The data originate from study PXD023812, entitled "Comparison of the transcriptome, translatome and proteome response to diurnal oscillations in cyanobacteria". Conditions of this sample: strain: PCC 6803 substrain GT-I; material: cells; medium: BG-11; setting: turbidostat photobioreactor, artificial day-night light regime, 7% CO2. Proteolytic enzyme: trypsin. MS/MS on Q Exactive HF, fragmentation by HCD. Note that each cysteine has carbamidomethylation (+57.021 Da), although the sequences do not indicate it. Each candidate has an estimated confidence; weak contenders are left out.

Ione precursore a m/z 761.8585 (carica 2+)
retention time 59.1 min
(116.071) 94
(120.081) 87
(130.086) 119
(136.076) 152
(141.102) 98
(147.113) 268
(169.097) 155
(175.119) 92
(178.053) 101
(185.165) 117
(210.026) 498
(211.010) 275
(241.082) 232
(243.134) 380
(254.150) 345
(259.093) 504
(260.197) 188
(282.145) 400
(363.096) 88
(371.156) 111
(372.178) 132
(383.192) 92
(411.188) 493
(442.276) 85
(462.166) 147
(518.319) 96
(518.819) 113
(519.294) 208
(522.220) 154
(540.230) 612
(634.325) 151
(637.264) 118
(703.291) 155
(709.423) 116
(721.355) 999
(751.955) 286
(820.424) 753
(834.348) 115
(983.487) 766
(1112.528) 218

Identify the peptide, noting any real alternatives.
- (-17.03)-QGLEEYVSDCVIK, probability 99%

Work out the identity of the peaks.
y1-NH3 (130.086); imm Y (136.076); y1 (147.113); internal EE-H2O (241.082); internal LE (243.134); a3 (254.150); internal EE (259.093); y2 (260.197); b3 (282.145); internal SDC (363.096); internal LEE (372.178); a4 (383.192); b4 (411.188); internal VSDC (462.166); y4 (519.294); b5-H2O (522.220); b5 (540.230); y5 (634.325); b6 (703.291); y6 (721.355); y7 (820.424); y8 (983.487); y9 (1112.528)